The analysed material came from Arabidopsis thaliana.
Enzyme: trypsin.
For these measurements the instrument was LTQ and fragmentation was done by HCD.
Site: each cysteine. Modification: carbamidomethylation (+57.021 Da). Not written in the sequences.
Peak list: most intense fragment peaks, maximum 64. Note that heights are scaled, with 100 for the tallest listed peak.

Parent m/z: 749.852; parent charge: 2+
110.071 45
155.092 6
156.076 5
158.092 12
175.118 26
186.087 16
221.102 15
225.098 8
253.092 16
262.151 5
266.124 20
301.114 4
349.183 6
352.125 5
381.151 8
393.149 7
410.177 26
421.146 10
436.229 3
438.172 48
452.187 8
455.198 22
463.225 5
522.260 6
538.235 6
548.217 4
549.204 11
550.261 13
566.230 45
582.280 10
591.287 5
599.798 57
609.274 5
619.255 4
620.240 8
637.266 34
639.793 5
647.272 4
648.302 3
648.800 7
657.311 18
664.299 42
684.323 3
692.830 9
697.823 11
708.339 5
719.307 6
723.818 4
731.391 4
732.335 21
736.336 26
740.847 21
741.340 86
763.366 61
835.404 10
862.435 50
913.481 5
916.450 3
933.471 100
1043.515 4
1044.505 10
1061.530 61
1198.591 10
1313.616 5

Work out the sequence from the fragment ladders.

The 2+ precursor ion, m/z 749.852, has neutral mass 1497.689 Da.

From the C-terminus, the y series, with water plus one proton (19.018) as its origin:
y1 175.118: +156.100 = R
y2 262.151: +87.033 = S
y3 349.183: +87.032 = S
y4 463.225: +114.042 = N
y5 550.261: +87.036 = S
y6 664.299: +114.038 = N
y7 763.366: +99.067 = V
y8 862.435: +99.069 = V
y9 933.471: +71.036 = A
y10 1061.530: +128.059 = Q
y11 1198.591: +137.061 = H
y12 1313.616: +115.025 = D
Delta (MH+ - last y): 185.08 = a gap, perhaps A + N, or G + Q

b ladder from the N-terminus, baseline proton = 1.007:
b2 186.087: +185.080 = a gap, perhaps A + N, or G + Q
b3 301.114: +115.027 = D
b4 438.172: +137.058 = H
b5 566.230: +128.058 = Q
b6 637.266: +71.036 = A
b7 736.336: +99.070 = V
b8 835.404: +99.068 = V

Combined: (185.080 Da)DHQAVVNSNSSR. These steps give only the mass of each gap.

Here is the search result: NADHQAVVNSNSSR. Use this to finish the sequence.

185.080: NA, 185.080 by calculation
Peptide mass: 1497.692 Da (calculated).

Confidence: 0.99
Fragment matches: y1 at 175.118, y2 at 262.151, y3 at 349.183, y4 at 463.225, y5 at 550.261, y6 at 664.299, y7 at 763.366, y8 at 862.435, y9 at 933.471, y10 at 1061.530, y11 at 1198.591, y11 2+ at 599.798, y12 at 1313.616, y12 2+ at 657.311, y13 2+ at 692.830, b2 at 186.087, b3 at 301.114, b4 at 438.172, b5 at 566.230, b6 at 637.266, b7 at 736.336, b8 at 835.404, y6-NH3 at 647.272, y9-NH3 at 916.450, y10-H2O at 1043.515, y10-NH3 at 1044.505, y10-H2O 2+ at 522.260, y11-NH3 2+ at 591.287, y12-H2O 2+ at 648.302, y12-NH3 2+ at 648.800, y13-NH3 2+ at 684.323, b4-NH3 at 421.146, b5-H2O at 548.217, b5-NH3 at 549.204, b6-H2O at 619.255, b6-NH3 at 620.240, b7-NH3 at 719.307, a2 at 158.092, a4 at 410.177, a5 at 538.235, a6 at 609.274, a7 at 708.339, precursor-H2O 2+ at 740.847, precursor-NH3 2+ at 741.340, int DH-CO at 225.098, int DH at 253.092, int HQ at 266.124, int DHQ at 381.151, int HQAV at 436.229, int ADHQ at 452.187, immonium H at 110.071